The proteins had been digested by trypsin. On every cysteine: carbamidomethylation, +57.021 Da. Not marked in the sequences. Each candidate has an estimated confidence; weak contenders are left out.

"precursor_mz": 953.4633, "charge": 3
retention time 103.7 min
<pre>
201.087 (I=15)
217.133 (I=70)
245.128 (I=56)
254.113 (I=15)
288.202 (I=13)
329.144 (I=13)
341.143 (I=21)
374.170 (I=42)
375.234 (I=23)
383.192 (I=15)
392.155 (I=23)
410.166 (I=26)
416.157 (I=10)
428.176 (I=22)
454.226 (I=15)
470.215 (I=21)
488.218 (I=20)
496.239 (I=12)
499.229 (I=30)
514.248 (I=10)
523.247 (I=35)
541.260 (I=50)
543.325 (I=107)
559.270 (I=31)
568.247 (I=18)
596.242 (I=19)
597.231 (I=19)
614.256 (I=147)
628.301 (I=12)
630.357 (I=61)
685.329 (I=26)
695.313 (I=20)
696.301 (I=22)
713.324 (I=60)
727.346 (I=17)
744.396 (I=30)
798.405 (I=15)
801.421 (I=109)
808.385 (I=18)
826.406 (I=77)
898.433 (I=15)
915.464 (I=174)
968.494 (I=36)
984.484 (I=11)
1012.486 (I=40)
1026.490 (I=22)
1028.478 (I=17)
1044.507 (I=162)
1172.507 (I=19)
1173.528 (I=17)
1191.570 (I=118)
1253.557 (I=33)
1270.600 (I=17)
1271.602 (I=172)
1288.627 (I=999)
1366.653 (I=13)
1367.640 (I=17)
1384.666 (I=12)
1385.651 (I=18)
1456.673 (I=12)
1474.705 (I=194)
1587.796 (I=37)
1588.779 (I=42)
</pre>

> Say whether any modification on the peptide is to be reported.
No modifications to list.

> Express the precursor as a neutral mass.
In daltons, 2857.368, from (m/z − 1.00728) × 3.

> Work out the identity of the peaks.
288.20: y2, 375.23: y3, 543.33: y5, 630.36: y6, 744.40: y7, 801.42: y8, 915.46: y9, 1044.51: y10, 1191.57: y11, 1288.63: y12, 1474.71: y13, 1587.80: y14, 201.09: b2, 559.27: b6, 1172.51: b11, 1271.60: b12, 1384.67: b13, 898.43: y9-NH3, 1026.49: y10-H2O, 514.25: y10-NH3(2+), 1270.60: y12-H2O, 1456.67: y13-H2O, 254.11: b3-H2O, 341.14: b4-H2O, 428.18: b5-H2O, 541.26: b6-H2O, 1366.65: b13-H2O, 1367.64: b13-NH3, 217.13: int(PF-CO), 245.13: int(PF), 329.14: int(NDV), 374.17: int(PFE), 416.16: int(WND), 499.23: int(PTWN), 614.26: int(PTWND), 713.32: int(PTWNDV)

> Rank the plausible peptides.
EAASSLPTWNDVLWPFENGNSPASLR (confidence 99%)

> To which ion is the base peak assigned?
The annotation at m/z 1288.627 is y12, which stands for the last 12 residues (PFENGNSPASLR), charge 1+.

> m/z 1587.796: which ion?
m/z 1587.796 = y14; the last 14 residues (LWPFENGNSPASLR), charge 1+.

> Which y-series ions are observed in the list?
y2, y3, y5, y6, y7, y8, y9, y10, y11, y12, y13 and y14.